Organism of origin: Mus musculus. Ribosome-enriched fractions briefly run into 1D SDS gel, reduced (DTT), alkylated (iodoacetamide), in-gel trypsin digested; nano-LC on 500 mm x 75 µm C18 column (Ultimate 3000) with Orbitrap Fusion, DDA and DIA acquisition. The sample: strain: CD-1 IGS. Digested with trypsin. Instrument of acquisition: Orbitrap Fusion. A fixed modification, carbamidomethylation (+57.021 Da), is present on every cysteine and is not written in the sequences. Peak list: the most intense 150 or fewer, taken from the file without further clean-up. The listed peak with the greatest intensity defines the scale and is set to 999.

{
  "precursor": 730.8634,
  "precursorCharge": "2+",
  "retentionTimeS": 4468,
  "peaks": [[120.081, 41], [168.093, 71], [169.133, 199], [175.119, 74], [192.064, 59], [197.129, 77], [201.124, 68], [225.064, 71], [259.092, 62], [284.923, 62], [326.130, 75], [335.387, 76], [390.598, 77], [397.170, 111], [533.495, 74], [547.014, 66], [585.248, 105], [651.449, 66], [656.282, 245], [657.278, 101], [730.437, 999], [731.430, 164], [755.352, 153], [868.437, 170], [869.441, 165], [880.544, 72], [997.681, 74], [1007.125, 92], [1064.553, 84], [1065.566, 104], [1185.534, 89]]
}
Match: (-17.03)-QVDAPVLVAYCSR, 99%
Modified residues: cyclisation to pyroglutamate on the N-terminus
Theoretical neutral mass: 1459.7130 Da
Error: -0.5 ppm
Intensity explained: 40%
Bond coverage: 7 of 12
Observed mass: 1459.712 Da
Residues the ladder does not order: Q1-D3, P5-V6, Y10-S12
Fragment annotation: 169.13 (internal PV-CO) | 175.12 (y(1)) | 197.13 (internal PV) | 326.13 (b(3)) | 397.17 (b(4)) | 585.25 (y(4)) | 656.28 (y(5)) | 755.35 (y(6)) | 868.44 (y(7)) | 869.44 (y(7) M+1) | 1064.55 (y(9)) | 1065.57 (y(9) M+1)